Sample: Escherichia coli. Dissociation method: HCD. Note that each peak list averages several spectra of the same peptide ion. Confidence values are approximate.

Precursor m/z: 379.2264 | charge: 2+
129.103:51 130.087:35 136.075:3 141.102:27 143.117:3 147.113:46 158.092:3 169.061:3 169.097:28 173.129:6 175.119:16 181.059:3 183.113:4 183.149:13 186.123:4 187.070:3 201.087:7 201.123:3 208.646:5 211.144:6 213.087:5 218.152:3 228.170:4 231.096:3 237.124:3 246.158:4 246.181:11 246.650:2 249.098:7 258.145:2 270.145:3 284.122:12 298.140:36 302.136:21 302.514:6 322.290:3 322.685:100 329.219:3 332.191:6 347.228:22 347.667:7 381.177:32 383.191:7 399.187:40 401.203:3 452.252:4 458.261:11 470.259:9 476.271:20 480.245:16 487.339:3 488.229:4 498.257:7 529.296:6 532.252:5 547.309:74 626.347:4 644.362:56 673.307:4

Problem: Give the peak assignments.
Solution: 147.113 = y1 +K; 246.181 = y2 +V; 347.228 = y3 +T; 476.271 = y4 +E; 547.309 = y5 +A; 644.362 = y6 +P; 322.685 = y6^2; 211.144 = b2 +LP; 129.103 = y1-H2O; 130.087 = y1-NH3; 228.170 = y2-H2O; 329.219 = y3-H2O; 458.261 = y4-H2O; 529.296 = y5-H2O; 626.347 = y6-H2O; 183.149 = a2; 141.102 = int. PA-CO; 169.097 = int. PA; 173.129 = int. TV-CO; 183.113 = int. TV-H2O; 201.087 = int. AE; 201.123 = int. TV; 213.087 = int. ET-H2O; 231.096 = int. ET; 284.122 = int. AET-H2O; 298.140 = int. PAE; 302.136 = int. AET; 399.187 = int. PAET; 401.203 = int. AETV; 498.257 = int. PAETV

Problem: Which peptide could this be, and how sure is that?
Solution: LPAETVK
Confidence in the match: 99%
Alternative assignments: none close

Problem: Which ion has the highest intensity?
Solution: The ion y6^2 accounts for m/z 322.685: the last 6 residues (PAETVK), charge 2+.

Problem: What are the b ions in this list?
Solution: b2.

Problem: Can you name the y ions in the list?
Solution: y1, y2, y3, y4, y5 and y6.

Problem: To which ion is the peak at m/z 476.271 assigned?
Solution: Peak m/z 476.271 -> y4: the last 4 residues (ETVK), charge 1+.